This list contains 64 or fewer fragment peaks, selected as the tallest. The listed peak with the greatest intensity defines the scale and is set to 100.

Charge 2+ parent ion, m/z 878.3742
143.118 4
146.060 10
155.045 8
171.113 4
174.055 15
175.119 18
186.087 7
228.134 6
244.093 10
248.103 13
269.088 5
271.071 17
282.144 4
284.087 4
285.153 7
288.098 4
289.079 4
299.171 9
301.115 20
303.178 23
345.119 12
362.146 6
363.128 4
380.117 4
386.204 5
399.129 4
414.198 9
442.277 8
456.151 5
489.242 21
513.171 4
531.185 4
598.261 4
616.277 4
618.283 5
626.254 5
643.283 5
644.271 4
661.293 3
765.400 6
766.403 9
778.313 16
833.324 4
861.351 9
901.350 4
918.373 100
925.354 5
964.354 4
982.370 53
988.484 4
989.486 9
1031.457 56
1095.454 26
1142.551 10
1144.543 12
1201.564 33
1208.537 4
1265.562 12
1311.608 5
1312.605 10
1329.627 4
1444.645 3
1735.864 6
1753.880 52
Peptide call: GW[Trp->Kynurenin]DQGLIGM[Oxidation]C[Carbamidomethyl]EGEQR
Assignment confidence: fairly confident
Elemental formula: C70H110N22O27S2
Calculated mass: 1754.7352 Da
Error: -0.8 ppm
Bond coverage: 12 of 14
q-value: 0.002
Order not shown by the fragments: G1-W2, G12-E13
Annotation:
* 175.119 = y1
* 248.103 = b2
* 299.171 = int(QGL)
* 301.115 = int(DQG)
* 303.178 = y2
* 345.119 = b3-H2O
* 363.128 = b3
* 414.198 = int(DQGL)
* 489.242 = y4
* 531.185 = b5-NH3
* 618.283 = y5
* 643.283 = b6-H2O
* 644.271 = b6-NH3
* 661.293 = b6
* 778.313 = y6
* 861.351 = y7-CH4SO
* 918.373 = y8-CH4SO
* 925.354 = y7
* 964.354 = y8-H2O
* 982.370 = y8
* 1031.457 = y9-CH4SO
* 1095.454 = y9
* 1144.543 = y10-CH4SO
* 1201.564 = y11-CH4SO
* 1208.537 = y10
* 1265.562 = y11
* 1329.627 = y12-CH4SO
* 1444.645 = y13-CH4SO

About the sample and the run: Species listed for the study: Spodoptera frugiperda and Trichoplusia ni. Experimental condition: strain: Sf21; material: cells; extract: tryptic peptides, high pH reversed-phase prefractionated; method: MaxQuant Andromeda peak list, HCD FTMS. Enzyme: trypsin. Processing: isotope clusters collapsed and converted to charge 1; other peaks left as measured.